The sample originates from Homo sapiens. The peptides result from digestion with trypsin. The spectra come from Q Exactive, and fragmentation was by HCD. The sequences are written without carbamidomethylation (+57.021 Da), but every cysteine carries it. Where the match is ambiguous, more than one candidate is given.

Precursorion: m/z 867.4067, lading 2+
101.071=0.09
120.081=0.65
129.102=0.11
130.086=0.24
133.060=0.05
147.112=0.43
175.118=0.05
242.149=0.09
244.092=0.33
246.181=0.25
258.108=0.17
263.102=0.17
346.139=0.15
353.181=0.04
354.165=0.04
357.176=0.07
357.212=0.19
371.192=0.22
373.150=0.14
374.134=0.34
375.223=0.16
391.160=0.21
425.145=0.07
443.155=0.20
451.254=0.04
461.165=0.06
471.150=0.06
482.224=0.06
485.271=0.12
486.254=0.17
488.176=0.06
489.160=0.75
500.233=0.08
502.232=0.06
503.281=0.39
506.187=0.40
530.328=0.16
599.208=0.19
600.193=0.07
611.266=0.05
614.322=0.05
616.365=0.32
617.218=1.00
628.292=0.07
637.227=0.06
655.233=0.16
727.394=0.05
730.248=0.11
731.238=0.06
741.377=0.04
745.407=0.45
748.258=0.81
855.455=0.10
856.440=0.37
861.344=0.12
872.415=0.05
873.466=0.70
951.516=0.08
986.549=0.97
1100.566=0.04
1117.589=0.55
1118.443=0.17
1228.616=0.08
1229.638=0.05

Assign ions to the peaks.
147.112 y1
246.181 y2
375.223 y3
503.281 y4
616.365 y5
745.407 y6
873.466 y7
986.549 y8
1117.589 y9
374.134 b3
489.160 b4
617.218 b5
748.258 b6
861.344 b7
1118.443 b9
129.102 y1-H2O
130.086 y1-NH3
357.212 y3-H2O
485.271 y4-H2O
486.254 y4-NH3
727.394 y6-H2O
855.455 y7-H2O
856.440 y7-NH3
1100.566 y9-NH3
1228.616 y10-NH3
614.322 y10-H2O²⁺
471.150 b4-H2O
599.208 b5-H2O
600.193 b5-NH3
730.248 b6-H2O
731.238 b6-NH3
346.139 a3
461.165 a4
242.149 int(LQ)
244.092 int(DQ)
258.108 int(QE)
263.102 int(DF)
353.181 int(LQE-H2O)
357.176 int(QEV)
371.192 int(LQE)
391.160 int(FDQ)
500.233 int(EIQE)
502.232 int(MLQE)
506.187 int(DFDQ)
101.071 immonium Q
120.081 immonium F

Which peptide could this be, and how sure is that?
{"[Gln->pyro-Glu]-QDFDQMLQEIQEVK": "99%"}

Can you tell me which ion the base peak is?
The m/z 617.218 peak is b5, meaning the first 5 residues (QDFDQ), charge 1+.